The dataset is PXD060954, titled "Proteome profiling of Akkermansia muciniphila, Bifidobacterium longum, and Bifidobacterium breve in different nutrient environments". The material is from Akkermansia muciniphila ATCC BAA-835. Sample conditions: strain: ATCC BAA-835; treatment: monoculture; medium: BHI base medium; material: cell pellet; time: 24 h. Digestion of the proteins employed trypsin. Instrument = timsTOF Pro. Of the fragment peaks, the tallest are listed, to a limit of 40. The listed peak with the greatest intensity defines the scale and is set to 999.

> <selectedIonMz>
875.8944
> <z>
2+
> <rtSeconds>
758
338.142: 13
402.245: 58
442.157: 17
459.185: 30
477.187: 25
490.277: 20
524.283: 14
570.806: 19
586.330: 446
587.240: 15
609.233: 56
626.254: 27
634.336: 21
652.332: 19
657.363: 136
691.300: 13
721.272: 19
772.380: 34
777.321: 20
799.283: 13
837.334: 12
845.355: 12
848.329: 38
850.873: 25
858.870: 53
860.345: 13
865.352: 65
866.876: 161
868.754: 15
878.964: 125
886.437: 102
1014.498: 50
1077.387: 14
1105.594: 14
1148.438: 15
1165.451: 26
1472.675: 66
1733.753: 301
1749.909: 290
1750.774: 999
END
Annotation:
mz,ion
402.25,y3
459.19,int. TNDQ
477.19,b4-NH3
586.33,y5
609.23,b5
657.36,y6
772.38,y7
848.33,b7-NH3
865.35,b7
866.88,prec-H2O++
886.44,y8
1014.50,y9
1077.39,b9-NH3
1148.44,b10-NH3
1165.45,b10
1472.68,y13
1750.77,prec
Best match: MFTNDQQNDAPSLNR (0.99)
Mods: none | Molecular formula: C71H111N23O27S | Calculated monoisotopic mass: 1749.7740 Da | Mass error: +0.1 ppm | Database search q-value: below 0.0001 | Source protein: YD repeat protein (Amuc_1143, B2UR84) | Protein positions: 1-15